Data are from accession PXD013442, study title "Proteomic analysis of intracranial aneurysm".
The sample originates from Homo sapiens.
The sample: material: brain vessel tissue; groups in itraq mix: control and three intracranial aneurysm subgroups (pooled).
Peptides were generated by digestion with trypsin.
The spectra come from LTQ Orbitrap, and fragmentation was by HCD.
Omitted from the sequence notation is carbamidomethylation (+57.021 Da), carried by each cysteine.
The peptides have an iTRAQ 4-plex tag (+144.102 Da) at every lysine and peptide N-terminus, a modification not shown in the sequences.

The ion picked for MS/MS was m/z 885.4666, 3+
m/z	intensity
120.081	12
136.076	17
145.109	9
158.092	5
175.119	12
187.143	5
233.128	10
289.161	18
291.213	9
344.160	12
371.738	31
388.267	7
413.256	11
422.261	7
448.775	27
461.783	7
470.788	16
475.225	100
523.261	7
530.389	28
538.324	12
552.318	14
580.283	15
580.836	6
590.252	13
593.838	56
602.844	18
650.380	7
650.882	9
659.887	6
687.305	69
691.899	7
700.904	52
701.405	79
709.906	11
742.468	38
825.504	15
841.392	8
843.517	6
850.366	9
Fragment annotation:
175.12: y1
289.16: y3
475.23: y5
590.25: y6
687.31: y7
850.37: y8
530.39: b2
742.47: b4
371.74: b4++
843.52: b5
422.26: b5++
470.79: b6++
552.32: b7++
602.84: b8++
709.91: b10++
158.09: y1-NH3
825.50: b5-H2O
413.26: b5-H2O++
461.78: b6-H2O++
593.84: b8-H2O++
650.38: b9-H2O++
700.90: b10-H2O++
136.08: Imm-Y
145.11: tag ion
650.88: b9-H2O++ 13C
701.41: b10-H2O++ 13C
Peptide matches:
- LKPDTPYTITVSSLYPDGEGGR - 99%
Precursor mass error: -2.4 ppm
Intensity explained: 82%
Cleavages seen: 13 of 21
Source protein: Collagen alpha-1(XII) chain (COL12A1, Q99715)
Position in protein: 1813-1834
Species: Homo sapiens
Residues whose order the peaks leave open: L1-K2, P3-D4, I9-T10, V11-L14, G18-E19